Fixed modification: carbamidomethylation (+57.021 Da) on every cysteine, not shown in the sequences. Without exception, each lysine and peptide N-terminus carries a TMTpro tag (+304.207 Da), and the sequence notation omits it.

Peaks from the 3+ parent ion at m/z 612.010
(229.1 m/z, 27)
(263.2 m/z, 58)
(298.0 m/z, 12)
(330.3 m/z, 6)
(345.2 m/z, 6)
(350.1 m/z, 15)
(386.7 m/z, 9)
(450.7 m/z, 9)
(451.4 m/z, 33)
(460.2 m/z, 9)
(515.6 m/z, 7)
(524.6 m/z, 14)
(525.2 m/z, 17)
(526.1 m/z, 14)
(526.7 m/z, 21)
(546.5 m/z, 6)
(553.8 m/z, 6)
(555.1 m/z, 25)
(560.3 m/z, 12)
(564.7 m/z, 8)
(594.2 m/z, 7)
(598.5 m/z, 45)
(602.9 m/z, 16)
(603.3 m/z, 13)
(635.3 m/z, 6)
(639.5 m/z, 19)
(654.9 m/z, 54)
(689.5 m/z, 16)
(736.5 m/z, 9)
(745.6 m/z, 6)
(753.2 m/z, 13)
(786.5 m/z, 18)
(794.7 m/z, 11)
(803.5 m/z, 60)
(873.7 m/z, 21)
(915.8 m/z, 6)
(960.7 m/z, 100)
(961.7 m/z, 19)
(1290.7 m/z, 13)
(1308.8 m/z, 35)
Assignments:
m/z 229.1: y2+
m/z 330.3: y3+
m/z 345.2: b4++
m/z 515.6: b7-H2O++
m/z 525.2: b7++
m/z 598.5: b8++
m/z 639.5: y6+
m/z 654.9: b9++
m/z 689.5: b4+
m/z 753.2: b11++
m/z 786.5: y7+
m/z 794.7: b12-H2O++
m/z 803.5: b12++
m/z 915.8: y8+
m/z 1290.7: b9-H2O+
m/z 1308.8: b9+
Leading candidate: AELATEEFLPVTPI, 90%
Calculated mass: 1833.0096 Da
Protein match: 26S proteasome non-ATPase regulatory subunit 2 (Psmd2, Q8VDM4)
Location: 880-893
Organism: Mus musculus
Observed mass: 1833.008 Da
Residues whose order the peaks leave open: A1-A4, T5-E6, P10-V11, P13-I14

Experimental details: Sample: Mus musculus. Half retinas extracted in methanol:acetonitrile:water, protein pellets resolubilized, reduced, alkylated, trypsin digested, C18 cleaned, TMTpro 16-plex labelled with pooled carrier; nanoLC 180 min on Orbitrap Eclipse with FAIMS, SPS MS3 real-time search, positive mode. The sample: material: retina; mixed conditions: nine mouse strains at 4, 12 and 18 months, both sexes, plus pooled carrier channel. Proteins were proteolysed with trypsin. Peptides were fragmented with CID and the spectra were recorded on Orbitrap Eclipse. The fragment scans are low resolution (about ±0.5 m/z).